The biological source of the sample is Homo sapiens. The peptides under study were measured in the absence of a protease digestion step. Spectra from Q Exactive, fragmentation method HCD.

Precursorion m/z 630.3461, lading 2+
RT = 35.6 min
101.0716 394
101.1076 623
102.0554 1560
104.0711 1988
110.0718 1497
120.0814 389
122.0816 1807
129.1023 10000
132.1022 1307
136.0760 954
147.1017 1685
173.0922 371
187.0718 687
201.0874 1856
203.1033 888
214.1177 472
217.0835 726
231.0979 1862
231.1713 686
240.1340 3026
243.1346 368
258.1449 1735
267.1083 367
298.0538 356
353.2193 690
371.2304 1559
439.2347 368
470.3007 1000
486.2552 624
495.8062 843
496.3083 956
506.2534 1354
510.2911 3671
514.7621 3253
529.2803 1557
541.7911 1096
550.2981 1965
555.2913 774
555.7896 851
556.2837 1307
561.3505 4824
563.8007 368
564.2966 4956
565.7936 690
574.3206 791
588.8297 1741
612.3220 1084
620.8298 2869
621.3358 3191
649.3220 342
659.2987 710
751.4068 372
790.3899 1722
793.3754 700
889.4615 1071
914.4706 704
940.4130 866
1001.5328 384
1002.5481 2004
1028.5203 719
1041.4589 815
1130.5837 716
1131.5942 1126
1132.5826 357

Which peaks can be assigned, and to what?
101.0716 is imm Q | 101.1076 is a1 | 102.0554 is imm E | 132.1022 is y1 | 240.1340 is b2-H2O | 258.1449 is b2 | 353.2193 is b3-H2O | 371.2304 is b3 | 470.3007 is b4 | 529.2803 is b9(2+) | 555.7896 is b10-H2O(2+) | 556.2837 is b10-NH3(2+) | 574.3206 is y5 | 621.3358 is p-H2O(2+) | 790.3899 is y7 | 889.4615 is y8 | 1002.5481 is y9 | 1131.5942 is y10

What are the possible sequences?
KEIVTDKQDAL (prob. 0.99)
Probably mixed in: KELDYGSM(+15.99)TEA/2 at m/z 630.28, with 486.2552 is b4 | 649.3220 is b5 | 793.3754 is b7 | 940.4130 is b8 | 1041.4589 is b9